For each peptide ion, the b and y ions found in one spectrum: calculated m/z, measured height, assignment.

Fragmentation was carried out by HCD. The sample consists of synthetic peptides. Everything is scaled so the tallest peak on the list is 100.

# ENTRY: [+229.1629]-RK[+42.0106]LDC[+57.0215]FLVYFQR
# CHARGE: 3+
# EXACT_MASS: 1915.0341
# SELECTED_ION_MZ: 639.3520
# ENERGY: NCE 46
1) 1360.672/2 "y(10)"
2) 1204.671/2 "b(7)"
3) 1132.561/6 "y(8)"
4) 1091.587/4 "b(6)"
5) 972.530/4 "y(7)"
6) 944.518/3 "b(5)"
7) 825.462/13 "y(6)"
8) 784.488/17 "b(4)"
9) 712.378/28 "y(5)"
10) 669.461/3 "b(3)"
11) 613.309/29 "y(4)"
12) 602.839/22 "b(7)++"
13) 556.377/3 "b(2)"
14) 546.297/32 "b(6)++"
15) 472.763/25 "b(5)++"
16) 450.246/16 "y(3)"
17) 392.748/100 "b(4)++"
18) 386.271/21 "b(1)"
19) 335.234/5 "b(3)++"
20) 303.178/7 "y(2)"
21) 278.692/7 "b(2)++"
22) 193.639/4 "b(1)++"
23) 175.119/40 "y(1)"

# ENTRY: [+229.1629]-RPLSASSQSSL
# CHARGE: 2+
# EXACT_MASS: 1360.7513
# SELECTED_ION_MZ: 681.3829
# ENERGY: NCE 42
1) 1143.632/3 "b(9)"
2) 1056.600/13 "b(8)"
3) 976.495/3 "y(10)"
4) 928.541/31 "b(7)"
5) 841.509/13 "b(6)"
6) 754.477/10 "b(5)"
7) 683.440/7 "b(4)"
8) 615.836/16 "b(10)++"
9) 596.408/3 "b(3)"
10) 572.320/37 "b(9)++"
11) 528.804/100 "b(8)++"
12) 483.324/2 "b(2)"
13) 464.774/40 "b(7)++"
14) 421.258/28 "b(6)++"
15) 386.271/46 "b(1)"
16) 377.742/10 "b(5)++"
17) 306.166/4 "y(3)"
18) 219.134/57 "y(2)"
19) 132.102/41 "y(1)"

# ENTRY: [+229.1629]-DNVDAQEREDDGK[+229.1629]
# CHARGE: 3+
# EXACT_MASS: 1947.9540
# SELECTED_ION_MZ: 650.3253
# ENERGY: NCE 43
1) 1001.474/7 "b(7)"
2) 872.431/14 "b(6)"
3) 802.889/14 "y(12)++"
4) 792.394/16 "y(5)"
5) 787.350/3 "b(12)++"
6) 758.839/39 "b(11)++"
7) 745.868/4 "y(11)++"
8) 744.373/23 "b(5)"
9) 701.326/26 "b(10)++"
10) 696.334/6 "y(10)++"
11) 673.335/100 "b(4)"
12) 663.351/19 "y(4)"
13) 643.812/3 "b(9)++"
14) 638.820/68 "y(9)++"
15) 579.291/7 "b(8)++"
16) 558.308/22 "b(3)"
17) 548.324/32 "y(3)"
18) 539.272/3 "y(7)++"
19) 474.751/14 "y(6)++"
20) 459.240/32 "b(2)"
21) 433.297/89 "y(2)"
22) 376.276/13 "y(1)"
23) 345.197/34 "b(1)"

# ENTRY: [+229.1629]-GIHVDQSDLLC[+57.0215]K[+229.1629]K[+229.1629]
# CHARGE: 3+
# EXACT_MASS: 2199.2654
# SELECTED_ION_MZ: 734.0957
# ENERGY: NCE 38
1) 1564.877/6 "y(9)"
2) 1321.791/7 "y(7)"
3) 1307.716/6 "b(10)"
4) 1194.632/6 "b(9)"
5) 1119.732/10 "y(5)"
6) 1081.548/34 "b(8)"
7) 1006.648/16 "y(4)"
8) 966.521/5 "b(7)"
9) 913.006/4 "b(12)++"
10) 901.006/25 "y(11)++"
11) 893.564/23 "y(3)"
12) 879.489/9 "b(6)"
13) 832.476/25 "y(10)++"
14) 782.942/27 "y(9)++"
15) 751.430/70 "b(5)"
16) 725.429/47 "y(8)++"
17) 661.399/10 "y(7)++"
18) 636.403/32 "b(4)"
19) 617.883/8 "y(6)++"
20) 597.819/10 "b(9)++"
21) 560.370/100 "y(5)++"
22) 541.277/62 "b(8)++"
23) 537.335/81 "b(3)"
24) 503.828/16 "y(4)++"
25) 483.764/5 "b(7)++"
26) 447.286/21 "y(3)++"
27) 440.248/13 "b(6)++"
28) 400.276/74 "b(2)"
29) 376.276/64 "y(1)"
30) 376.219/21 "b(5)++"
31) 367.270/7 "y(2)++"
32) 318.705/4 "b(4)++"
33) 287.192/52 "b(1)"
34) 269.171/13 "b(3)++"

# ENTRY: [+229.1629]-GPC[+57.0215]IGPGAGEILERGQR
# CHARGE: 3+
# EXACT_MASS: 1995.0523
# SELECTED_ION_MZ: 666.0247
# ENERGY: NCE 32
1) 1339.708/15 "y(13)"
2) 1282.686/9 "y(12)"
3) 1185.633/9 "y(11)"
4) 1128.612/11 "y(10)"
5) 1125.556/34 "b(10)"
6) 1057.575/8 "y(9)"
7) 996.513/11 "b(9)"
8) 939.492/13 "b(8)"
9) 911.478/38 "b(16)++"
10) 871.511/13 "y(7)"
11) 868.455/21 "b(7)"
12) 855.441/42 "y(16)++"
13) 818.938/12 "b(14)++"
14) 758.427/9 "y(6)"
15) 726.900/17 "y(14)++"
16) 714.381/100 "b(5)"
17) 670.357/27 "y(13)++"
18) 657.359/57 "b(4)"
19) 641.847/24 "y(12)++"
20) 593.320/6 "y(11)++"
21) 544.275/90 "b(3)"
22) 529.291/7 "y(9)++"
23) 436.259/44 "y(7)++"
24) 360.199/25 "y(3)"
25) 323.175/8 "y(5)++"
26) 303.178/16 "y(2)"
27) 287.192/62 "b(1)"
28) 258.654/37 "y(4)++"
29) 175.119/96 "y(1)"

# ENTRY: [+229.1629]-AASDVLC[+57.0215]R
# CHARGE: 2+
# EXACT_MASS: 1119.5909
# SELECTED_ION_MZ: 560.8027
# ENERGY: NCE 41
1) 820.398/10 "y(7)"
2) 786.456/14 "b(6)"
3) 749.361/5 "y(6)"
4) 673.372/42 "b(5)"
5) 662.329/3 "y(5)"
6) 574.303/100 "b(4)"
7) 547.302/47 "y(4)"
8) 459.276/6 "b(3)"
9) 448.234/5 "y(3)"
10) 372.244/8 "b(2)"
11) 335.150/7 "y(2)"
12) 301.207/14 "b(1)"
13) 175.119/38 "y(1)"

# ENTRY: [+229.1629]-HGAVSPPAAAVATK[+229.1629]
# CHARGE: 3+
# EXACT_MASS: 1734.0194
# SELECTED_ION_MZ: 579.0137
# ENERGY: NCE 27
1) 1088.605/4 "b(10)"
2) 1017.568/3 "b(9)"
3) 957.593/4 "y(8)"
4) 946.531/2 "b(8)"
5) 860.540/2 "y(7)"
6) 789.503/4 "y(6)"
7) 718.466/10 "y(5)"
8) 681.388/28 "b(5)"
9) 680.383/2 "b(13)++"
10) 647.429/24 "y(4)"
11) 629.859/5 "b(12)++"
12) 594.356/29 "b(4)"
13) 571.343/1 "y(10)++"
14) 548.361/77 "y(3)"
15) 544.806/100 "b(10)++"
16) 527.827/29 "y(9)++"
17) 509.288/74 "b(9)++"
18) 495.288/7 "b(3)"
19) 479.300/2 "y(8)++"
20) 477.323/48 "y(2)"
21) 473.769/39 "b(8)++"
22) 438.250/6 "b(7)++"
23) 389.724/11 "b(6)++"
24) 376.276/21 "y(1)"
25) 367.229/2 "b(1)"
26) 341.198/2 "b(5)++"

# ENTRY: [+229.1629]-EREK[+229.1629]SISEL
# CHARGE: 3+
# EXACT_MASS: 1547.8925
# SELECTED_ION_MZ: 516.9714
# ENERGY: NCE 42
1) 1034.593/6 "y(7)"
2) 905.551/6 "y(6)"
3) 709.406/15 "b(8)++"
4) 644.885/18 "b(7)++"
5) 644.357/24 "b(3)"
6) 601.369/18 "b(6)++"
7) 595.851/27 "y(8)++"
8) 544.827/36 "b(5)++"
9) 515.314/24 "b(2)"
10) 501.311/24 "b(4)++"
11) 359.213/45 "b(1)"
12) 348.177/9 "y(3)"
13) 322.682/15 "b(3)++"
14) 261.145/6 "y(2)"
15) 258.161/36 "b(2)++"
16) 132.102/100 "y(1)"

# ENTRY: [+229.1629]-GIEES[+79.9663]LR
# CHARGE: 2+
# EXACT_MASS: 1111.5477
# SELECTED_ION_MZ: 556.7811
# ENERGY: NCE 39
1) 658.361/21 "b(4)"
2) 529.318/48 "b(3)"
3) 400.276/27 "b(2)"
4) 288.203/40 "y(2)"
5) 287.192/16 "b(1)"
6) 175.119/100 "y(1)"

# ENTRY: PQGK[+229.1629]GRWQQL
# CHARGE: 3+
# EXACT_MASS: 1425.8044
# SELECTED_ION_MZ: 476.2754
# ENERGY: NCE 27
1) 787.421/8 "y(6)"
2) 665.383/80 "y(9)++"
3) 648.362/32 "b(9)++"
4) 601.354/100 "y(8)++"
5) 584.333/34 "b(8)++"
6) 520.304/8 "b(7)++"
7) 427.264/9 "b(6)++"
8) 320.703/8 "b(4)++"
9) 260.160/5 "y(2)"
10) 226.119/19 "b(2)"
11) 132.102/15 "y(1)"

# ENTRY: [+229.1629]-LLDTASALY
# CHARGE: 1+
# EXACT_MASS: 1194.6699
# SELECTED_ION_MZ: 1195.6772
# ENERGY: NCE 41
1) 901.519/1 "b(7)"
2) 830.482/12 "b(6)"
3) 743.450/16 "b(5)"
4) 672.413/25 "b(4)"
5) 571.365/100 "b(3)"
6) 456.338/22 "b(2)"
7) 343.254/63 "b(1)"

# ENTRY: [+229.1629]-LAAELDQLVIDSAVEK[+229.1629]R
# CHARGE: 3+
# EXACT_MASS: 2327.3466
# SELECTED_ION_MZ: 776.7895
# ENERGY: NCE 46
1) 1601.906/1 "y(12)"
2) 1486.879/1 "y(11)"
3) 1358.820/3 "y(10)"
4) 1245.736/8 "y(9)"
5) 1182.693/2 "b(9)"
6) 1146.668/11 "y(8)"
7) 1083.625/6 "b(8)"
8) 1033.584/12 "y(7)"
9) 970.541/31 "b(7)"
10) 918.557/27 "y(6)"
11) 842.482/67 "b(6)"
12) 831.525/4 "y(5)"
13) 727.455/25 "b(5)"
14) 661.419/4 "y(3)"
15) 623.372/1 "y(9)++"
16) 614.371/100 "b(4)"
17) 573.838/2 "y(8)++"
18) 532.377/19 "y(2)"
19) 517.296/1 "y(7)++"
20) 485.328/43 "b(3)"
21) 459.782/20 "y(6)++"
22) 416.266/1 "y(5)++"
23) 414.291/37 "b(2)"
24) 343.254/37 "b(1)"
25) 331.213/2 "y(3)++"
26) 266.692/10 "y(2)++"
27) 175.119/24 "y(1)"

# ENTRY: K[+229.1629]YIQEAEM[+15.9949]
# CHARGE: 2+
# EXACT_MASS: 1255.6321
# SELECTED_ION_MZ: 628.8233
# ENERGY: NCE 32
1) 1091.593/24 "b(7)"
2) 962.551/40 "b(6)"
3) 891.514/52 "b(5)"
4) 762.471/48 "b(4)"
5) 634.413/66 "b(3)"
6) 521.328/44 "b(2)"
7) 481.779/10 "b(6)++"
8) 446.260/15 "b(5)++"
9) 381.739/10 "b(4)++"
10) 366.133/23 "y(3)"
11) 295.096/32 "y(2)"
12) 166.053/100 "y(1)"